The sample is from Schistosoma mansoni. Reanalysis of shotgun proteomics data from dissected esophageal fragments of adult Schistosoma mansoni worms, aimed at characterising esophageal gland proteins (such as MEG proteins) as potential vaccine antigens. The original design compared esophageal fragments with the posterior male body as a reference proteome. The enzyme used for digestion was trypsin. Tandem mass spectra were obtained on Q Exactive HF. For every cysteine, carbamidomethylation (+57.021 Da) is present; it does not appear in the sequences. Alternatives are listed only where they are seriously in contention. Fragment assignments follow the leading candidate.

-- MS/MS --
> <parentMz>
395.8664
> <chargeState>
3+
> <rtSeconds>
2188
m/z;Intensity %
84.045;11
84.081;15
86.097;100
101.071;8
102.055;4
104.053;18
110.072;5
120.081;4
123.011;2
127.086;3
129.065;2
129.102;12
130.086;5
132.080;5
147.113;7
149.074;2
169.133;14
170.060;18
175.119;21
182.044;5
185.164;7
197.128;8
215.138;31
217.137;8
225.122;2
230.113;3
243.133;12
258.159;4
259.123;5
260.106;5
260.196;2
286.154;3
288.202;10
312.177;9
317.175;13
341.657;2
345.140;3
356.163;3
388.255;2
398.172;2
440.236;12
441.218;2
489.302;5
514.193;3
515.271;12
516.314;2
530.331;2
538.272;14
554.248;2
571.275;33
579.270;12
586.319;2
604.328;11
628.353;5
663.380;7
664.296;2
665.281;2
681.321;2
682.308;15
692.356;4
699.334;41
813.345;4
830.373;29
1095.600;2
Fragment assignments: 175.119 y1; 312.177 y2; 440.236 y3; 571.275 y4; 699.334 y5; 830.373 y6; 243.133 b2; 554.248 y4-NH3; 682.308 y5-NH3; 341.657 y5-NH3²⁺; 813.345 y6-NH3; 225.122 b2-H2O; 215.138 a2; 260.106 int. MQ; 84.045 imm. E-H2O; 86.097 imm. L/I; 101.071 imm. Q; 102.055 imm. E; 104.053 imm. M; 110.072 imm. H
Peptide call: IELMQMQHR (99%)
Elemental formula: C49H84N16O14S2 | Matched intensity: 59% | Backbone bonds with an ion: 7 of 8 | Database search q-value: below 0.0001 | From protein: Putative chaperonin containing t-complex protein 1, zeta subunit, tcpz (G4V5L4) | Position in protein: 194-202 | Taxon: Schistosoma mansoni | Precursor neutral mass: 1184.577 Da | Order taken from the database: I1-E2